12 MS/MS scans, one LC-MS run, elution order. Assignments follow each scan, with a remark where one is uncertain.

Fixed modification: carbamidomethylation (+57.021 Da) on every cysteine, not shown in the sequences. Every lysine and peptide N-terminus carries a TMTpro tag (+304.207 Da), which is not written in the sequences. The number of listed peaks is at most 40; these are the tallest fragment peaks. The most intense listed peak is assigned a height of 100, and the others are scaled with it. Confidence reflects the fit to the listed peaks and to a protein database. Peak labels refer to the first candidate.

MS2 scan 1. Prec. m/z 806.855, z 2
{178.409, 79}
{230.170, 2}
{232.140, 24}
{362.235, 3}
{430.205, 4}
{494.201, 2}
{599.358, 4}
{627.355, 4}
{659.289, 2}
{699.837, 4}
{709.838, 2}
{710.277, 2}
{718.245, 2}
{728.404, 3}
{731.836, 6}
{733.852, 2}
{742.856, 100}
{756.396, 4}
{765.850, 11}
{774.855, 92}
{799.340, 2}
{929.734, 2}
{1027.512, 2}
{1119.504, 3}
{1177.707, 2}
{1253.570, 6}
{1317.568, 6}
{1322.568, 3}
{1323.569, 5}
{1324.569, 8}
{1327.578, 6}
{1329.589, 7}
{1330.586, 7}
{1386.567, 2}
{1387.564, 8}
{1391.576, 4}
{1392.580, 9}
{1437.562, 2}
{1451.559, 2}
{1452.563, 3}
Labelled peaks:
ion	m/z
y2+	232.140
b1+	362.235
y4-CH4SO+	430.205
y4+	494.201
a3+	599.358
b3+	627.355
y6+	710.277
a4+	728.404
b4+	756.396
precursor-CH4SO++	774.855
b7+	1119.504
b9-CH4SO+	1317.568
Interpretation: GQHEM(ox)SEM(ox)DGR
Confidence: 0.90
Modified residues: oxidation on M5 and oxidation on M8
Share of listed intensity explained: 34%
Backbone bonds with an ion: 6 of 10
Residues whose order the peaks leave open: Q2-H3, S6-E7, M8-D9, G10-R11

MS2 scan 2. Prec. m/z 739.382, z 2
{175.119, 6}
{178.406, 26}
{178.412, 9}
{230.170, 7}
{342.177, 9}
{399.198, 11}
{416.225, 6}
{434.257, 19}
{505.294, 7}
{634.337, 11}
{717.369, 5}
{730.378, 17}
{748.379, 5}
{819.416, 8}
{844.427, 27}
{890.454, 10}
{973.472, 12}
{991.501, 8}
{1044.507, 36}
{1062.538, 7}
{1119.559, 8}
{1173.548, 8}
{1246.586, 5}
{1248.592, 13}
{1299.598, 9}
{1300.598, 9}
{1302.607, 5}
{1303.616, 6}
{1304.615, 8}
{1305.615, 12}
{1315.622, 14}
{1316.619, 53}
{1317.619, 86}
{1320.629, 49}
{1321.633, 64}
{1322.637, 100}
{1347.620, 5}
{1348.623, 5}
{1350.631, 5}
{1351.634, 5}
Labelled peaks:
ion	m/z
y1+	175.119
y3-NH3+	342.177
y4-NH3+	399.198
y4+	416.225
b1+	434.257
b2+	505.294
b3+	634.337
y8+	730.378
b5+	748.379
b6+	819.416
y10+	844.427
b7+	890.454
y11+	973.472
b8+	991.501
y12+	1044.507
b9+	1062.538
b10+	1119.559
Interpretation: EAEGGAATAGPSR
Confidence: 0.99
Modified residues: only the fixed ones
Share of listed intensity explained: 29%
Backbone bonds with an ion: 10 of 12
Residues whose order the peaks leave open: P11-S12

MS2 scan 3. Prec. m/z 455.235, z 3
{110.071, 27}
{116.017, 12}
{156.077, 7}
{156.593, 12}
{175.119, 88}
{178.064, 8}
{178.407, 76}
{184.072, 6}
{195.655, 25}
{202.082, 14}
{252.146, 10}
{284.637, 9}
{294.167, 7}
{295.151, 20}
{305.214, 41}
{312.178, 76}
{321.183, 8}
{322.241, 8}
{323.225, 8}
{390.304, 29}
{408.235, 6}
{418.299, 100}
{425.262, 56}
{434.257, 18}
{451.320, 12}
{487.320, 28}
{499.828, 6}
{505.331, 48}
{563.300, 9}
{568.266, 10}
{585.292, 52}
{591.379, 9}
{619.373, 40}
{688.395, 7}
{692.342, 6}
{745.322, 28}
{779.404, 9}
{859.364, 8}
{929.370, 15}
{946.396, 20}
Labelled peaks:
ion	m/z
imm. H	110.071
y2++	156.593
y1+	175.119
internal SN-H2O	184.072
internal SN	202.082
y4-NH3++	284.637
y2-H2O+	294.167
y2-NH3+	295.151
tag ion	305.214
y2+	312.178
a1+	390.304
y3-NH3+	408.235
b1+	418.299
y3+	425.262
b2-H2O+	487.320
b2+	505.331
y4-NH3+	568.266
y4+	585.292
a3+	591.379
b3+	619.373
y5+	745.322
b4+	779.404
y6+	859.364
y7-NH3+	929.370
y7+	946.396
Interpretation: ISNCCIHR
Confidence: 0.99
Modified residues: only the fixed ones
Share of listed intensity explained: 77%
Backbone bonds with an ion: 7 of 7
Residues whose order the peaks leave open: none

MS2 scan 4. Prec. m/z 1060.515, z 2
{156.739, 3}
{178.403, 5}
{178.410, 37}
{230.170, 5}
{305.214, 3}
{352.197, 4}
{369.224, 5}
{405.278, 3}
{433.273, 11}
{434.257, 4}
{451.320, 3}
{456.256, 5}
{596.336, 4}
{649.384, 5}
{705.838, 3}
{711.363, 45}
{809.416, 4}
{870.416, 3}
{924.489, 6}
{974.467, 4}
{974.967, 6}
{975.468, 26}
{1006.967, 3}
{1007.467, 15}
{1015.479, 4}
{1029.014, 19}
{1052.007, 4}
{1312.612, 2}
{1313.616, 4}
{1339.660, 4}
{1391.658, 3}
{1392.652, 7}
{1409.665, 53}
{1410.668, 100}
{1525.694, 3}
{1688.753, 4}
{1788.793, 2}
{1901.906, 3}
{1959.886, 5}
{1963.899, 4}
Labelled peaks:
ion	m/z
tag ion	305.214
y3-NH3+	352.197
y3+	369.224
a1+	405.278
b1+	433.273
y4+	456.256
b2+	596.336
b3+	711.363
y9+	1015.479
precursor-NH3++	1052.007
y12+	1312.612
y13-H2O+	1391.658
y13+	1409.665
Interpretation: QYDPPAESQQSESPPR
Confidence: 0.90
Modified residues: only the fixed ones
Share of listed intensity explained: 34%
Backbone bonds with an ion: 7 of 15
Residues whose order the peaks leave open: P5-E7, S8-E12, P14-R16

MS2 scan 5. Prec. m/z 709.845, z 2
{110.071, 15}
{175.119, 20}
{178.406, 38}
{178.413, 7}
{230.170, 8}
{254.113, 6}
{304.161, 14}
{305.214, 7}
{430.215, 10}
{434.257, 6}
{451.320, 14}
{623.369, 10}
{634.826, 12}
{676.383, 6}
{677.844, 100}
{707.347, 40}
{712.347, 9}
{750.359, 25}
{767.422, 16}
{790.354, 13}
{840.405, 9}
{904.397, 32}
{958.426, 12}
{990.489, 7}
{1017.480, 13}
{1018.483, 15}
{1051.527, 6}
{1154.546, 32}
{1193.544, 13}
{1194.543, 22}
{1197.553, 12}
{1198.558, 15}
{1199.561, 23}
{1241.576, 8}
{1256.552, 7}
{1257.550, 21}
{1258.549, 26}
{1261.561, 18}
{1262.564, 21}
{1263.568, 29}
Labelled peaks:
ion	m/z
y1+	175.119
y2+	304.161
tag ion	305.214
b3+	676.383
precursor-CH4SO++	677.844
b6-CH4SO+	1051.527
Interpretation: LEEM(ox)YEER
Confidence: 0.90
Modified residues: oxidation on M4
Share of listed intensity explained: 21%
Backbone bonds with an ion: 3 of 7
Residues whose order the peaks leave open: L1-E3, M4-E6

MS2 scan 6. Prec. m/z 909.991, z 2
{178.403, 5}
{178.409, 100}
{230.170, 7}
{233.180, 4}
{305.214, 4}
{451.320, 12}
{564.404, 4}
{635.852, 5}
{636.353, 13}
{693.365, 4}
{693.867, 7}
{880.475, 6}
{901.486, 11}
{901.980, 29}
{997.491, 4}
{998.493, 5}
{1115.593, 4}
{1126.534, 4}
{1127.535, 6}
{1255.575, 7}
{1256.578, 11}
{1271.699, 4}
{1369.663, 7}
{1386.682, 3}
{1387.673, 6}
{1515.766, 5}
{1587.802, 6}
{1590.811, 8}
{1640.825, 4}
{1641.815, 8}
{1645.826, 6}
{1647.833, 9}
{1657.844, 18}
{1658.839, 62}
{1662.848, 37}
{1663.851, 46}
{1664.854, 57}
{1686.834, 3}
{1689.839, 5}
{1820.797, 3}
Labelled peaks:
ion	m/z
tag ion	305.214
y1+	451.320
y2+	564.404
y7++	635.852
y8++	693.365
y8++ iso1	693.867
b5+	997.491
b5+ iso1	998.493
b6+	1126.534
b7+	1255.575
Interpretation: EDRYEEEIK
Confidence: 0.90
Modified residues: only the fixed ones
Share of listed intensity explained: 10%
Backbone bonds with an ion: 6 of 8
Residues whose order the peaks leave open: R3-E5

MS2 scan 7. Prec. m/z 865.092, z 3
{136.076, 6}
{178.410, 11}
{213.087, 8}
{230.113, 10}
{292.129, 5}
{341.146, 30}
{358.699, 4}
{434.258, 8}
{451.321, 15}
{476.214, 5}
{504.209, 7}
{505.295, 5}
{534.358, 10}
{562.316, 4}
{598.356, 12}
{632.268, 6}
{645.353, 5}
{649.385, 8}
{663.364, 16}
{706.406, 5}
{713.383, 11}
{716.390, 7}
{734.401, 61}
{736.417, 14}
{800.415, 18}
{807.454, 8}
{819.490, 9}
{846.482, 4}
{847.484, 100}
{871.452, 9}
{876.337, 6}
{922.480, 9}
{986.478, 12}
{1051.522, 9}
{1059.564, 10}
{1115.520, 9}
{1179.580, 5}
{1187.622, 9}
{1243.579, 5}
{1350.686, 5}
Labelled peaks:
ion	m/z
imm. Y	136.076
internal PD	213.087
internal AGT	230.113
internal QY	292.129
internal PDQ	341.146
b1+	434.258
y1+	451.321
internal PDQY	504.209
b2+	505.295
y2-CH4SO+	534.358
b3+	562.316
y2+	598.356
internal PDQYQ	632.268
b4-H2O+	645.353
y3-CH4SO+	649.385
b4+	663.364
a5+	706.406
y3+	713.383
b5-H2O+	716.390
b5+	734.401
y4-CH4SO+	736.417
y4+	800.415
y5-CH4SO+	807.454
a6+	819.490
b6+	847.484
y5+	871.452
y6-CH4SO+	922.480
y6+	986.478
y7-CH4SO+	1051.522
b8+	1059.564
y7+	1115.520
y8-CH4SO+	1179.580
b9+	1187.622
y8+	1243.579
b10+	1350.686
Interpretation: EAGTALPDQYQEDASDM(ox)K
Confidence: 0.99
Modified residues: oxidation on M17
Share of listed intensity explained: 94%
Backbone bonds with an ion: 16 of 17
Residues whose order the peaks leave open: P7-D8

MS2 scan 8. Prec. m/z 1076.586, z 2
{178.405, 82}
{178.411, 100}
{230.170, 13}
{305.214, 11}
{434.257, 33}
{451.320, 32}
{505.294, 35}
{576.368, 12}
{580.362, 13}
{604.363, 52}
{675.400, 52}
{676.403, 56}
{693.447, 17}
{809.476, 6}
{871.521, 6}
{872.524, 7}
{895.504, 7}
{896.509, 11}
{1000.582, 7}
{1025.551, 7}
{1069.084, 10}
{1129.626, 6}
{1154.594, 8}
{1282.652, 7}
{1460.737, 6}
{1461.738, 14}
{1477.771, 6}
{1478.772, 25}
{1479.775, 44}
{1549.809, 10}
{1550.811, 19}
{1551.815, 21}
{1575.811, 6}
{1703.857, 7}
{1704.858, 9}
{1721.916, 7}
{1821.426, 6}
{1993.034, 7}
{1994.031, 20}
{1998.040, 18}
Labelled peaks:
ion	m/z
tag ion	305.214
b1+	434.257
y1+	451.320
b2+	505.294
a3+	576.368
y2+	580.362
b3+	604.363
b4+	675.400
y3+	693.447
b6+	871.521
y5+	895.504
y10-NH3+	1460.737
y10+	1477.771
Interpretation: EAVAPVQEESDLEK
Confidence: 0.99
Modified residues: only the fixed ones
Share of listed intensity explained: 35%
Backbone bonds with an ion: 9 of 13
Residues whose order the peaks leave open: P5-V6, Q7-E9, S10-D11

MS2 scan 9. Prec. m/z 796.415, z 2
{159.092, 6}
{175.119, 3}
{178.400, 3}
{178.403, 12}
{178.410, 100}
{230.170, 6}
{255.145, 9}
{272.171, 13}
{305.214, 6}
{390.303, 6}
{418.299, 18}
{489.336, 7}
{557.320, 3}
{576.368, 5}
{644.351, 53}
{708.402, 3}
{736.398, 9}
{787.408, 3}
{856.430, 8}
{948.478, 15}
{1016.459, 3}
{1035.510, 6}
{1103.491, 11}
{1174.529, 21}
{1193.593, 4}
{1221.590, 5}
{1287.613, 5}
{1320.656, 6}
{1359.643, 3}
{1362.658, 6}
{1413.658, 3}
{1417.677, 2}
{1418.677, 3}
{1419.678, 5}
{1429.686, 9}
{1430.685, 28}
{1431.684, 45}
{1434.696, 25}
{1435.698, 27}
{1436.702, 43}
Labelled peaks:
ion	m/z
imm. W	159.092
y1+	175.119
y2-NH3+	255.145
y2+	272.171
tag ion	305.214
a1+	390.303
b1+	418.299
b2+	489.336
y4+	557.320
b3+	576.368
y5+	644.351
a4+	708.402
b4+	736.398
precursor-H2O++	787.408
y7+	856.430
b6+	948.478
y8+	1016.459
b7+	1035.510
y9+	1103.491
y10+	1174.529
a8+	1193.593
b8+	1221.590
b9+	1320.656
Interpretation: LASCPDSWVPR
Confidence: 0.99
Modified residues: only the fixed ones
Share of listed intensity explained: 40%
Backbone bonds with an ion: 9 of 10
Residues whose order the peaks leave open: P5-D6

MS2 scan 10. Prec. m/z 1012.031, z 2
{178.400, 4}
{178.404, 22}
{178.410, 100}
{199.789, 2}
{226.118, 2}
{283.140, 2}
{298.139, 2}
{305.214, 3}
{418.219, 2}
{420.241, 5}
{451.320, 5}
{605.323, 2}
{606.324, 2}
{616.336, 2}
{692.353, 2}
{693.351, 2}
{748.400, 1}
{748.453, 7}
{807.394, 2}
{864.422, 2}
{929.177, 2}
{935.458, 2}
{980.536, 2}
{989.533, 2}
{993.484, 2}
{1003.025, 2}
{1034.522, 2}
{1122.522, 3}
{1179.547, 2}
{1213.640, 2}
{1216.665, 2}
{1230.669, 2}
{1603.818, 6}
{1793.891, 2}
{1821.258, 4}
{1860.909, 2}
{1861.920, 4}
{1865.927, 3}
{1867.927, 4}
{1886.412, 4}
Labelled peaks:
ion	m/z
tag ion	305.214
b1+	420.241
b2+	606.324
b3+	693.351
y7+	748.400
b4+	807.394
b5+	864.422
b6+	935.458
y9+	989.533
precursor-H2O++	1003.025
b7+	1034.522
y12+	1216.665
y15+	1603.818
Interpretation: DWSNGAVLQASSQLSR
Confidence: 0.90
Modified residues: only the fixed ones
Share of listed intensity explained: 15%
Backbone bonds with an ion: 8 of 15
Residues whose order the peaks leave open: L8-Q9, A10-R16

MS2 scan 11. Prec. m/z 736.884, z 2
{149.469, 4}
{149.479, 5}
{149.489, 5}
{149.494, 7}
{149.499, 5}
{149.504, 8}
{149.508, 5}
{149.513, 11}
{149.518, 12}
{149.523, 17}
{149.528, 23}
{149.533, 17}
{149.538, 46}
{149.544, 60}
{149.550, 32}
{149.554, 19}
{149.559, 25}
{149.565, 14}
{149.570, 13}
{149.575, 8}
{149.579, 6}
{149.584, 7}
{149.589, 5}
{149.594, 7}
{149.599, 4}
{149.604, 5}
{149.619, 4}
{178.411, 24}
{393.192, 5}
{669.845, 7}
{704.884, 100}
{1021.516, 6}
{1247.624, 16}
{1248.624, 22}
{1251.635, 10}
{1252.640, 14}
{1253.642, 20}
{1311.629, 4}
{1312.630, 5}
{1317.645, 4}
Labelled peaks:
ion	m/z
y3+	393.192
precursor-CH4SO++	704.884
y9+	1021.516
Interpretation: M(ox)ALLMAEMSR
Confidence: 0.60
Competing matches: other (0.40)

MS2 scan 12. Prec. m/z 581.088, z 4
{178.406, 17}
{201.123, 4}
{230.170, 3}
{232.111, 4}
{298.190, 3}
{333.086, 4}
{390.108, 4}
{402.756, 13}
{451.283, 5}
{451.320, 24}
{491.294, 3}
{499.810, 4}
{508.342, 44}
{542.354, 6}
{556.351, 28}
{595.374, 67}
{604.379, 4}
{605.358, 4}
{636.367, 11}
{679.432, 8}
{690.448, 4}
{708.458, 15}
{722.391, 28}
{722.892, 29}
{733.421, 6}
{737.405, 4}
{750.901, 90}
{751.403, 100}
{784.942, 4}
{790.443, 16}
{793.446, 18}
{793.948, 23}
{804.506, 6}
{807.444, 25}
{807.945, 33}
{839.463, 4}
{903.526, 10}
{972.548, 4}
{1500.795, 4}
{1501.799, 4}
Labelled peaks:
ion	m/z
internal LS	201.123
y3++	298.190
internal CGD	333.086
internal CGDG	390.108
b4++	402.756
b5++	451.283
y1+	451.320
b6-NH3++	491.294
b6++	499.810
y2+	508.342
b7++	556.351
y3+	595.374
b8++	636.367
y4-H2O+	690.448
y4+	708.458
b10++	722.391
b10++ iso1	722.892
b11++	750.901
b11++ iso1	751.403
b4+	804.506
b12++	807.444
b12++ iso1	807.945
b11+	1500.795
b11+ iso1	1501.799
Interpretation: RPVFPPLCGDGLLSGK
Confidence: 0.99
Modified residues: only the fixed ones
Share of listed intensity explained: 80%
Backbone bonds with an ion: 11 of 15
Residues whose order the peaks leave open: R1-F4, G9-D10

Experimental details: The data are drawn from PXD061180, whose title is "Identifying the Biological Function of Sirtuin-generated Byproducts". Species: Homo sapiens. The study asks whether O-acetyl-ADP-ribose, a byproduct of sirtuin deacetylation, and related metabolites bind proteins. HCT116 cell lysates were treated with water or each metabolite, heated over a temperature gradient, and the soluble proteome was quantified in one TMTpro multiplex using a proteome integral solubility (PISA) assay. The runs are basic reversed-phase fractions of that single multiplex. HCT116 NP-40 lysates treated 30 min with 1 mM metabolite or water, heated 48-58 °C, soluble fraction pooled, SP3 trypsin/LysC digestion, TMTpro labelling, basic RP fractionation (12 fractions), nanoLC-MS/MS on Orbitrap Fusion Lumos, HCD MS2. Conditions of this sample: strain: HCT116; material: cell lysate; extract: soluble fraction after 48-58 °C heat gradient; multiplexed treatments: water control, O-acetyl-ADP-ribose, ADP-ribose, nicotinamide, NAD, AMP (1 mM each). Cleaved with trypsin. Fragmentation by HCD; spectra measured on Orbitrap Fusion Lumos.